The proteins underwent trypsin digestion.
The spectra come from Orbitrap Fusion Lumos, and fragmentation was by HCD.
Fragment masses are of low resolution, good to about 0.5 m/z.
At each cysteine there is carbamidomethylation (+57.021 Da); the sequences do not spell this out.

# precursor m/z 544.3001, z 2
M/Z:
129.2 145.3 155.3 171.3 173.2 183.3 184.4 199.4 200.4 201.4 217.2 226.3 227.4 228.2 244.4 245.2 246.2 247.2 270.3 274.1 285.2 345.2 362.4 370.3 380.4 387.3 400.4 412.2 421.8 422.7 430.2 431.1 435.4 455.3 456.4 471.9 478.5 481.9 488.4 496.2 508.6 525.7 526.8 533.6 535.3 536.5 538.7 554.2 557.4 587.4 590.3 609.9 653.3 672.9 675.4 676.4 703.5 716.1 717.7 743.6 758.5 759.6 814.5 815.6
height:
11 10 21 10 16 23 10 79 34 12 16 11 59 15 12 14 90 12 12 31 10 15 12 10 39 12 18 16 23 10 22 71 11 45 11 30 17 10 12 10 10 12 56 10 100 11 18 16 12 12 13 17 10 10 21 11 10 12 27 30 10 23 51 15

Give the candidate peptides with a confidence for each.
CIAGEVAIVR
Estimated probability: 90%
Other candidates: none in contention

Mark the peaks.
mz,ion
246.2,a2
274.1,b2 or y2
345.2,b3
387.3,y3
535.3,precursor-H2O²⁺
557.4,y5
743.6,y7
814.5,y8
815.6,y8 13C

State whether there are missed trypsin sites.
No missed sites.